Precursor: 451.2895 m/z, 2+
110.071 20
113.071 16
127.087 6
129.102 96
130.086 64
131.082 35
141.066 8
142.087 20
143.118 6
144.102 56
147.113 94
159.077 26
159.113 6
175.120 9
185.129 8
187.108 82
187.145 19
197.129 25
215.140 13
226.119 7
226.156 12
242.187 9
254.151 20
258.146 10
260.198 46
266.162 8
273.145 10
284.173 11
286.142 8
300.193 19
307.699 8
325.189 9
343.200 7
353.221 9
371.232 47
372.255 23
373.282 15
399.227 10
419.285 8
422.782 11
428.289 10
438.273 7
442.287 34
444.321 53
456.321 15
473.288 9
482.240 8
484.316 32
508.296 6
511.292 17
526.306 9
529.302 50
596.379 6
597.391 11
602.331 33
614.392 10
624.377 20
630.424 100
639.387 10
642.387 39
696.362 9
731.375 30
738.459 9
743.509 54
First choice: GTIK[Carboxymethyl]AILK
ID confidence: moderate
Alternative assignments: n/a
Peak annotations: 630.424 (y(5)); 129.102 (y(1)-H2O); 147.113 (y(1)); 130.086 (y(1)-NH3); 743.509 (y(6)); 444.321 (y(4)); 529.302 (b(5)); 371.232 (int. IK[Carboxymethyl]A); 260.198 (y(2)); 642.387 (b(6)); 131.082 (a(2)); 442.287 (prec-H2O++); 484.316 (int. IK[Carboxymethyl]AI); 159.077 (b(2)); 197.129 (int. TI-H2O); 372.255 (y(6)++); 624.377 (b(6)-H2O); 254.151 (b(3)-H2O); 300.193 (int. IK[Carboxymethyl]); 187.145 (int. TI-CO); 511.292 (b(5)-H2O); 373.282 (y(3)); 215.140 (int. TI); 422.782 (y(7)++); 258.146 (int. K[Carboxymethyl]A); 614.392 (a(6)); 242.187 (y(2)-H2O); 141.066 (b(2)-H2O); 185.129 (int. AI)

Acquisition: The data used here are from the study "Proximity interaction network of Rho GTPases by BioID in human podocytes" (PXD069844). The material is from Homo sapiens. The sample: material: immortalized podocytes, streptavidin pulldown; treatment: BioID bait Rac1; genotype: wild type. The protease here was trypsin. Instrument | Orbitrap Fusion.